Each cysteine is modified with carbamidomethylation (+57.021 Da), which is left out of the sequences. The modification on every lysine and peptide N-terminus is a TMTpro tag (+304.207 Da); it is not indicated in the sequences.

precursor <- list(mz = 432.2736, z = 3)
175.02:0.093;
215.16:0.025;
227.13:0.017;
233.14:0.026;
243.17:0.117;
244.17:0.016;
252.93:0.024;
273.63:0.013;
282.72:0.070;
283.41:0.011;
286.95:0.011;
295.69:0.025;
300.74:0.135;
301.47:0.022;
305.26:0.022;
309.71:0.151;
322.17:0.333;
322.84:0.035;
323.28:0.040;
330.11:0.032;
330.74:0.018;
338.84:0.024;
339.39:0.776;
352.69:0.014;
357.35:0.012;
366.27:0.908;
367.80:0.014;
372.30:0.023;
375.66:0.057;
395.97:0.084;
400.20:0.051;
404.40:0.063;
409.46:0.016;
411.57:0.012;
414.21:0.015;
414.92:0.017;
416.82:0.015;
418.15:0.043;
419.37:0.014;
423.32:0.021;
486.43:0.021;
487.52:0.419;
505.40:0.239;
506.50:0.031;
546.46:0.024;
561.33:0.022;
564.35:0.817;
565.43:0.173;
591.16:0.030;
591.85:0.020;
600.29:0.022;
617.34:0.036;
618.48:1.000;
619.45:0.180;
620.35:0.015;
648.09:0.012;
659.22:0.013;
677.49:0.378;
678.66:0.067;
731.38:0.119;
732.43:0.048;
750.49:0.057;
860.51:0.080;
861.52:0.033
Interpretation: VTILELFR - 0.99
Error: +0.7 ppm; Intensity explained: 84%; Bond coverage: 7 of 7; Source protein: Solute carrier family 2, facilitated glucose transporter member 1 (Slc2a1, P17809); Species: Mus musculus; Neutral mass: 1293.799 Da
Peaks accounted for:
175.02:0.093 <y1>;
215.16:0.025 <unassigned>;
227.13:0.017 <unassigned>;
233.14:0.026 <unassigned>;
243.17:0.117 <unassigned>;
244.17:0.016 <unassigned>;
252.93:0.024 <unassigned>;
273.63:0.013 <unassigned>;
282.72:0.070 <y4++>;
283.41:0.011 <unassigned>;
286.95:0.011 <unassigned>;
295.69:0.025 <unassigned>;
300.74:0.135 <unassigned>;
301.47:0.022 <unassigned>;
305.26:0.022 <y2-NH3>;
309.71:0.151 <b3++>;
322.17:0.333 <y2>;
322.84:0.035 <unassigned>;
323.28:0.040 <unassigned>;
330.11:0.032 <unassigned>;
330.74:0.018 <unassigned>;
338.84:0.024 <unassigned>;
339.39:0.776 <y5++>;
352.69:0.014 <unassigned>;
357.35:0.012 <unassigned>;
366.27:0.908 <b4++>;
367.80:0.014 <unassigned>;
372.30:0.023 <unassigned>;
375.66:0.057 <unassigned>;
395.97:0.084 <y6++>;
400.20:0.051 <unassigned>;
404.40:0.063 <b1>;
409.46:0.016 <unassigned>;
411.57:0.012 <unassigned>;
414.21:0.015 <unassigned>;
414.92:0.017 <unassigned>;
416.82:0.015 <unassigned>;
418.15:0.043 <unassigned>;
419.37:0.014 <unassigned>;
423.32:0.021 <unassigned>;
486.43:0.021 <unassigned>;
487.52:0.419 <b6++>;
505.40:0.239 <b2>;
506.50:0.031 <b2 iso1>;
546.46:0.024 <unassigned>;
561.33:0.022 <unassigned>;
564.35:0.817 <y4>;
565.43:0.173 <y4 iso1>;
591.16:0.030 <unassigned>;
591.85:0.020 <unassigned>;
600.29:0.022 <unassigned>;
617.34:0.036 <unassigned>;
618.48:1.000 <b3>;
619.45:0.180 <b3 iso1>;
620.35:0.015 <unassigned>;
648.09:0.012 <unassigned>;
659.22:0.013 <unassigned>;
677.49:0.378 <y5>;
678.66:0.067 <y5 iso1>;
731.38:0.119 <b4>;
732.43:0.048 <b4 iso1>;
750.49:0.057 <unassigned>;
860.51:0.080 <b5>;
861.52:0.033 <b5 iso1>

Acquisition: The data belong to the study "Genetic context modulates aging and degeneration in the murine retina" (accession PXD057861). In terms of species, the sample is from Mus musculus. Proteolysis: trypsin. Instrument = Orbitrap Eclipse; fragmentation = CID. Fragment masses are of low resolution, good to about 0.5 m/z.